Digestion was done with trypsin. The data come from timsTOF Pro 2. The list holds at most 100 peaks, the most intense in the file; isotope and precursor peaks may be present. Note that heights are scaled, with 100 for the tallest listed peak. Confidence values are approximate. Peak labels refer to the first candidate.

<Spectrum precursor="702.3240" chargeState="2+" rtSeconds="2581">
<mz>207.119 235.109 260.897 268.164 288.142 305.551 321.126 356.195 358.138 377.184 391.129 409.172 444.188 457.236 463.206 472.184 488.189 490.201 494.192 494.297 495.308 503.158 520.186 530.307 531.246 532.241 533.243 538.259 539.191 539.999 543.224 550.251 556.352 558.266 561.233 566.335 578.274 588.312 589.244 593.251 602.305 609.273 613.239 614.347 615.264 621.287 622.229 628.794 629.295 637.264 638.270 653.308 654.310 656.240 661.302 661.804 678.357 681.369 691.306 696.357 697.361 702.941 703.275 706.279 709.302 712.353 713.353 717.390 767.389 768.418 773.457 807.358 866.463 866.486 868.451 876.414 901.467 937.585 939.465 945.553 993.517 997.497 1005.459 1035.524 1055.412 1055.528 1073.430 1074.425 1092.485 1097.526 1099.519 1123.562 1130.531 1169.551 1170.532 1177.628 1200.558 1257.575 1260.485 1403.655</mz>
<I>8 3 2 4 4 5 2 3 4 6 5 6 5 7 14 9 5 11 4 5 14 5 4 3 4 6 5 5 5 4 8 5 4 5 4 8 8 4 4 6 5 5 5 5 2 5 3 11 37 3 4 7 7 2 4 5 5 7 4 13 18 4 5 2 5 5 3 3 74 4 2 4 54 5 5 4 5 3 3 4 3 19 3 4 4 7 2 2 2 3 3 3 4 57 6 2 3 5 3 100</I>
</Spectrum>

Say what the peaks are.
494.297 y4, 696.357 y6 +SD, 767.389 y7 +A, 866.463 y8 +V, 997.497 y9 +M, 1169.551 y11 +N[Deamidated]G, 628.794 y12^2 +S, 235.109 b2 +FS, 637.264 b6, 1073.430 b10, 520.186 b5-H2O, 1055.412 b10-H2O, 609.273 a6, 1403.655 p, 391.129 internal-SN[Deamidated]GM, 1074.425 b10+i

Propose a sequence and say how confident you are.
FSN[Deamidated]GMVASDYLAK (0.98)